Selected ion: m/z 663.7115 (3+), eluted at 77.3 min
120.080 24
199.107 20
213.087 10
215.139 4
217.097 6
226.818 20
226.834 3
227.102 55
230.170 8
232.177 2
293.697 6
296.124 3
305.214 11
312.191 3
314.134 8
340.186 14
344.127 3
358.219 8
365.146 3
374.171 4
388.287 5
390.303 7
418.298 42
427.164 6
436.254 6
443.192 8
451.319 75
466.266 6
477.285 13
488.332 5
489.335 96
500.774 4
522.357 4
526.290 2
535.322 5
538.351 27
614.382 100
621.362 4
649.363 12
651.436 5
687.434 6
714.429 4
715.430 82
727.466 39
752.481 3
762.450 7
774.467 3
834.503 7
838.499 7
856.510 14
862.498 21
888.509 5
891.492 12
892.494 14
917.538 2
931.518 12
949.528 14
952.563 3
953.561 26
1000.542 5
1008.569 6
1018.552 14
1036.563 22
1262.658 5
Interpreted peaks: 451.32 y1 +K(+304.21); 614.38 y2 +Y; 727.47 y3 +I; 856.51 y4 +E; 953.56 y5 +P; 477.29 y5^2; 418.30 b1 +(+304.21)-L; 489.34 b2 +A; 715.43 b4 +PE; 862.50 b5 +F; 949.53 b6 +S; 1036.56 b7 +S; 1262.66 b9 +PE; 838.50 y4-H2O; 931.52 b6-H2O; 1018.55 b7-H2O; 390.30 a1; 687.43 a4; 834.50 a5; 1008.57 a7; 199.11 int. PE-CO; 227.10 int. PE; 296.12 int. SPE-H2O; 314.13 int. SPE; 340.19 int. PEI; 374.17 int. PEF; 120.08 immonium F; 305.21 cleaved tag
Ranking: {"(+304.21)-LAPEFSSPEIYK(+304.21)": "99%"}
PTMs: a TMTpro tag on the N-terminus and a TMTpro tag on K12 | Elemental formula: C81[13C]14H147N15[15N]4O26 | Theoretical neutral mass: 1988.1116 Da | Precursor error: +0.6 ppm | Intensity explained: 76% | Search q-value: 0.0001 | Protein: Galactokinase (lmbP, Q6MP39) | Position in protein: 263-274 | Species: Bdellovibrio bacteriovorus
Likely interfering peptide: (+304.21)-MVNLEPDMTISK(+304.21) [z=3] - 535.32 b2; 538.35 y2; 649.36 b3; 651.44 y3; 752.48 y4; 762.45 b4; 891.49 b5

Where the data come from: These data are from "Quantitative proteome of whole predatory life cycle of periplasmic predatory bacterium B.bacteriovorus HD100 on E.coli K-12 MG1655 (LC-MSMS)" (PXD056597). The biological source of the sample is Bdellovibrio bacteriovorus HD100. Experimental condition: strain: HD100 and K-12 MG1655; material: cell pellet; genotype: wild type; medium: Ca/HEPES buffer. Enzyme used for proteolysis: trypsin. Spectra were acquired on Orbitrap Fusion Lumos.